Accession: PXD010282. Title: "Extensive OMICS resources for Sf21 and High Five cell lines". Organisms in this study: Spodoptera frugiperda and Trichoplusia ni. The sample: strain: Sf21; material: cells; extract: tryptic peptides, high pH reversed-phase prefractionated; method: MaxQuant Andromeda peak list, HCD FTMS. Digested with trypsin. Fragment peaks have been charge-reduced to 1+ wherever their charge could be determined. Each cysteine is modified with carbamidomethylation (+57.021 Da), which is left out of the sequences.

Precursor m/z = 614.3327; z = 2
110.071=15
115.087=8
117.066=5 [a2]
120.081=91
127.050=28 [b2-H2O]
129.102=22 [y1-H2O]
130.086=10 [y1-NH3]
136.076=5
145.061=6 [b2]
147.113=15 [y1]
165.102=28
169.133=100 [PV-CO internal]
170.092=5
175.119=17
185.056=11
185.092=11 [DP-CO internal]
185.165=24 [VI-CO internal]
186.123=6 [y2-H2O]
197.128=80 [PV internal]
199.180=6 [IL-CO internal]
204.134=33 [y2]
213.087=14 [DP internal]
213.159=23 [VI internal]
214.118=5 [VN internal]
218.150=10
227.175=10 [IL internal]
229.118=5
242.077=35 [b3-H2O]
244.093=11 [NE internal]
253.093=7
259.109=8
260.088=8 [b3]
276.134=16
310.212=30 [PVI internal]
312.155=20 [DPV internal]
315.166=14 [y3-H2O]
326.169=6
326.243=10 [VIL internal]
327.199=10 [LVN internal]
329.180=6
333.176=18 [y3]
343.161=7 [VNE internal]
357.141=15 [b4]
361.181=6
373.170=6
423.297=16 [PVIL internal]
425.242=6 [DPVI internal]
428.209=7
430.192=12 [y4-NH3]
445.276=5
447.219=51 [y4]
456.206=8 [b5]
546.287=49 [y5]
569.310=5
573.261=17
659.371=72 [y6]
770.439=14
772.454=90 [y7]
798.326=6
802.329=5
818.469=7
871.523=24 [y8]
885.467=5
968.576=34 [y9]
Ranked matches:
#1 GSDPVILVNEGK, 99%
Chemical formula: C53H90N14O19
Theoretical neutral mass: 1226.6507 Da
Precursor error: +0.1 ppm
Explained intensity: 74%
Bond coverage: 10 of 11
Precursor neutral mass: 1226.651 Da